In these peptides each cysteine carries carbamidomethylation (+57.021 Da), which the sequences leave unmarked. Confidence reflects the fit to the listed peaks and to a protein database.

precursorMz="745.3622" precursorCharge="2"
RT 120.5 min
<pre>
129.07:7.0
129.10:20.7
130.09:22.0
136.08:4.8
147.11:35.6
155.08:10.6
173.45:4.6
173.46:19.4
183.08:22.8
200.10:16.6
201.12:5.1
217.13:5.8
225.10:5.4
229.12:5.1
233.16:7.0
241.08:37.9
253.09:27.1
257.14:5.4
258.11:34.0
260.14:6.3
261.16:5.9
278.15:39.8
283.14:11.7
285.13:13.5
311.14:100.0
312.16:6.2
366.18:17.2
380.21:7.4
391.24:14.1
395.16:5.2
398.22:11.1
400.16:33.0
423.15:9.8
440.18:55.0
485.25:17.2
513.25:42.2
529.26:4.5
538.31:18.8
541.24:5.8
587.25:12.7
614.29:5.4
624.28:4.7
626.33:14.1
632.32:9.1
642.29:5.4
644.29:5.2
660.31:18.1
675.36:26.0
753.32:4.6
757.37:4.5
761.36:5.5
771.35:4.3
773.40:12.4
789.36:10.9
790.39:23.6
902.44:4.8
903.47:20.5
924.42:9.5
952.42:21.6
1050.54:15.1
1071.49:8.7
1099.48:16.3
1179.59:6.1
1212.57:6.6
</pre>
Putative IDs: {"(pyro)-QAQEFIDHFIMK": "99%"}
Mods: cyclisation to pyroglutamate on the N-terminus | Mass error: +1.8 ppm | Share of listed intensity explained: 77% | Bond coverage: 10 of 11 | Source protein: Formate acetyltransferase (pflB, D5RDZ7) | Organism: Fusobacterium nucleatum | Measured neutral mass: 1488.710 Da | Residues the ladder does not order: Q1-A2
Assignments:
| m/z | ion |
|---|---|
| 147.11 | y1 |
| 278.15 | y2 |
| 391.24 | y3 |
| 538.31 | y4 |
| 675.36 | y5 |
| 790.39 | y6 |
| 903.47 | y7 |
| 1050.54 | y8 |
| 1179.59 | y9 |
| 183.08 | b2 |
| 311.14 | b3 |
| 440.18 | b4 |
| 587.25 | b5 |
| 952.42 | b8 |
| 1099.48 | b9 |
| 1212.57 | b10 |
| 129.10 | y1-H2O |
| 130.09 | y1-NH3 |
| 260.14 | y2-H2O |
| 423.15 | b4-NH3 |
| 541.24 | b9-H2O++ |
| 155.08 | a2 |
| 283.14 | a3 |
| 924.42 | a8 |
| 1071.49 | a9 |
| 200.10 | AQ internal |
| 201.12 | ID-CO internal |
| 225.10 | DH-CO internal |
| 229.12 | ID internal |
| 233.16 | FI-CO internal |
| 253.09 | DH internal |
| 257.14 | HF-CO internal |
| 258.11 | QE internal |
| 261.16 | FI internal |
| 285.13 | HF internal |
| 366.18 | IDH internal |
| 398.22 | HFI internal |
| 400.16 | DHF internal |
| 513.25 | FIDH internal |
| 529.26 | HFIM internal |

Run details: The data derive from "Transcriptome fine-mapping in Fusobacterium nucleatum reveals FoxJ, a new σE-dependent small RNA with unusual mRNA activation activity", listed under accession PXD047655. The material is from Fusobacterium nucleatum subsp. nucleatum ATCC 23726. Gel band excision with in-gel trypsin digestion, or reduction/alkylation, acetone precipitation, Lys-C/trypsin digestion of total protein; nanoLC-MS/MS on Orbitrap Fusion ETD with EASY-nLC 1000; MaxQuant label-free quantification. Experimental condition: strain: ATCC 23726; material: cells; genome: NZ_CP028109.1. The proteins were cleaved with trypsin. MS instrument: Orbitrap Fusion | fragmentation: HCD.